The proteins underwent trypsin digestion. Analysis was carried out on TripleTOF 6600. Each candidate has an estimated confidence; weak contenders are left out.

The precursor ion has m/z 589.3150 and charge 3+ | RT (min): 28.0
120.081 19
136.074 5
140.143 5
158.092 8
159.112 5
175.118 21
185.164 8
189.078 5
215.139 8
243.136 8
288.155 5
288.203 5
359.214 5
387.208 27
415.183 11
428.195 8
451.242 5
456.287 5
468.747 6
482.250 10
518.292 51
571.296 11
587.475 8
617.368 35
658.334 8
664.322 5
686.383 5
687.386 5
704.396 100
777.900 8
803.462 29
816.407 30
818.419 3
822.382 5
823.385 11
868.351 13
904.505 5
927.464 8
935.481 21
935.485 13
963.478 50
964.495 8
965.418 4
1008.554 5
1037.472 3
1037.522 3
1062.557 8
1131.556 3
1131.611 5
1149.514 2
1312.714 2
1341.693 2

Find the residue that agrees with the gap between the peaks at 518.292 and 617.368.
The spacing of 99.076 matches valine (V), whose residue mass is 99.068.

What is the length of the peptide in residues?
The peptide is 16 residues long.

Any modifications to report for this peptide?
Modifications to report: none.

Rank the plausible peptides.
VLDKDSTGFVSVTELR
Reliability: almost certain

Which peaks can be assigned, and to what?
704.396 y6
518.292 y4
963.478 b9
617.368 y5
816.407 b8
803.462 y7
175.118 y1
120.081 Imm-F
935.485 a9
482.250 b9 2+
158.092 y1-NH3
185.164 a2
215.139 int. EL-CO
243.136 int. EL
658.334 b6
1062.557 b10
288.155 int. SVT
288.203 y2
456.287 b4
686.383 y6-H2O
1131.556 b11-H2O

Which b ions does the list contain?
b4, b6, b8, b9 and b10.